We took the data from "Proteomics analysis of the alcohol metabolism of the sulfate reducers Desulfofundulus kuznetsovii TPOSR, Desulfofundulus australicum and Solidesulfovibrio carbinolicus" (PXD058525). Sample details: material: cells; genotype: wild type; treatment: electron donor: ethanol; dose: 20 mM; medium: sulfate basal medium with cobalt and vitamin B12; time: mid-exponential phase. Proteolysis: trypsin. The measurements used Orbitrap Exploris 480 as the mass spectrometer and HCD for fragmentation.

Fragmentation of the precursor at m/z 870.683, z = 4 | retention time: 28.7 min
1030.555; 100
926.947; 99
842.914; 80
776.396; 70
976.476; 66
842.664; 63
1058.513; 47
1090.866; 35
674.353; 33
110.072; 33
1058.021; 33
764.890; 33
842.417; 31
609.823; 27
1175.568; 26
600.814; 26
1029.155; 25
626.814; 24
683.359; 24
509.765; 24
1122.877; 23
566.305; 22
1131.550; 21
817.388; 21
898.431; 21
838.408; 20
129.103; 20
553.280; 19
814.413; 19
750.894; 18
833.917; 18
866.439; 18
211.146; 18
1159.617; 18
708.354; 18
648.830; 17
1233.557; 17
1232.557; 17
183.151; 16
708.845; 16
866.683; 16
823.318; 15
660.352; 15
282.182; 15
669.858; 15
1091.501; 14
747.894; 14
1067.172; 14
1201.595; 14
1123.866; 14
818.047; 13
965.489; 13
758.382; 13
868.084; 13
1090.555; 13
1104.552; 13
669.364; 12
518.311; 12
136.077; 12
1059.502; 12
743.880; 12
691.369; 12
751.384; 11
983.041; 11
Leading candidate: IPALHVFTHDSFYVGEDGPTHEPIEQTSSLR [confident]
Mods: none; Chemical formula: C156H231N41O50; Calculated mass: 3478.6793 Da; Intensity explained: 67%; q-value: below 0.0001
Interpreted peaks:
mz,ion
1030.555,y9
926.947,y17^2
842.914,b15^2
776.396,y14^2
976.476,y18^2
842.664,y30^4 M+1
674.353,y6-NH3
110.072,immonium H
1058.021,y19^2
764.890,b13^2
842.417,y30^4
609.823,b11^2
600.814,b11-H2O^2
1029.155,y27^3
683.359,b12^2
1122.877,y30^3
566.305,b10^2
1131.550,y20^2
817.388,b22^3
898.431,y16^2
814.413,b14^2
833.917,y15^2
866.439,precursor-NH3^4
211.146,b2
1159.617,y10
648.830,y11^2
1232.557,y22^2
183.151,a2
866.683,precursor-NH3^4 M+1
282.182,b3
747.894,y13^2
518.311,int. PALHV
136.077,immonium Y
691.369,y6